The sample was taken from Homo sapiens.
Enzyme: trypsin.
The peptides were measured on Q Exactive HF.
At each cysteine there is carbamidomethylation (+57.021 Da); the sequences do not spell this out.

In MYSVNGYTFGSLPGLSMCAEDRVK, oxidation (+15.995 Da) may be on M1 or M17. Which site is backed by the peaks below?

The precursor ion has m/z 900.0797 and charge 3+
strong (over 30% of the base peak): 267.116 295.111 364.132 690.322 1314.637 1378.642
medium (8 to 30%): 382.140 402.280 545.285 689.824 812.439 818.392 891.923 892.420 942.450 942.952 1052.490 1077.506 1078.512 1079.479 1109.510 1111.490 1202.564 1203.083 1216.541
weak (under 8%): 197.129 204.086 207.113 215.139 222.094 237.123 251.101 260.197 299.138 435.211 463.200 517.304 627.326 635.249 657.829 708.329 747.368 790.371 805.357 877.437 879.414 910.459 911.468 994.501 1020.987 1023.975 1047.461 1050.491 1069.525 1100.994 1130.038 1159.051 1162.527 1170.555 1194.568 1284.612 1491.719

The modified site is M17, giving MYSVNGYTFGSLPGLSM(+15.99)CAEDRVK. Compatible with b2 at 295.111, y12 2+ at 689.824 and y12 at 1378.642: M17. Not compatible: M1.

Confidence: 0.99
Annotated peaks: 251.101 internal-YS | 267.116 a2 | 295.111 b2 | 364.132 b3-H2O | 382.140 b3 | 402.280 y3 | 463.200 b4-H2O | 517.304 y4 | 635.249 b6-NH3 | 689.824 y12 2+ | 690.322 y12 2+ 13C | 818.392 y15 2+ | 891.923 y16 2+ | 892.420 y16 2+ 13C | 942.450 y17 2+ | 942.952 y17 2+ 13C | 1023.975 y18 2+ | 1052.490 y19 2+ | 1077.506 y20-CH4SO 2+ | 1100.994 y20-NH3 2+ | 1109.510 y20 2+ | 1111.490 y9 | 1159.051 y21 2+ | 1170.555 y22-CH4SO 2+ | 1202.564 y22 2+ | 1314.637 y12-CH4SO | 1378.642 y12 | 1491.719 y13